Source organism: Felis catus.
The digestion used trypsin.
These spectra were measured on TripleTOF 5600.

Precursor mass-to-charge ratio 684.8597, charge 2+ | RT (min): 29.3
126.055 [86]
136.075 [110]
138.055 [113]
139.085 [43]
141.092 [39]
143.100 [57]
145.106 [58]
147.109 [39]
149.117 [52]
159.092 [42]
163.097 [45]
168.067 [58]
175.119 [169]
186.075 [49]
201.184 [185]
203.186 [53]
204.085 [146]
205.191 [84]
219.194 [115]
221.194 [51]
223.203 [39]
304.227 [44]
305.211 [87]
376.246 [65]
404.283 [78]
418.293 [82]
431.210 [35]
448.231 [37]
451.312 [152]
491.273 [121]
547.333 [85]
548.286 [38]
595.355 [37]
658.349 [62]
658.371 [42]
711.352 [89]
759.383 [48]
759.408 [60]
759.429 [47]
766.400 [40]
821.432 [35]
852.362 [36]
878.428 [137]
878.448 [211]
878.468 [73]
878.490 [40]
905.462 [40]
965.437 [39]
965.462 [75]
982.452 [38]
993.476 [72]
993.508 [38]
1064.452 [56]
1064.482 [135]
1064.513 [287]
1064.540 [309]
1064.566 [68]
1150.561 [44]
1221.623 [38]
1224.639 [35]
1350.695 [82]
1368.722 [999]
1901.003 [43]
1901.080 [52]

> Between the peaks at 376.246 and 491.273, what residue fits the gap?
Measured gap 115.027 versus residue mass 115.027: a match to aspartate (D).

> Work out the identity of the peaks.
y1 +R 175.119; y3 +WS 448.231; y5 +PI 658.371; y6 +Y 821.432; y7 +G 878.448; y8 +D 993.476; b1 +(itraq8)-A 376.246; b2 +D 491.273; b4 +GY 711.352; y3-NH3 431.210; precursor 1368.722; immonium Y 136.075; immonium W 159.092; intact tag 305.211

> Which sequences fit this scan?
(itraq8)-ADGYPIWSR
ID confidence: firm, 99%

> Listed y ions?
y1, y3, y5, y6, y7 and y8.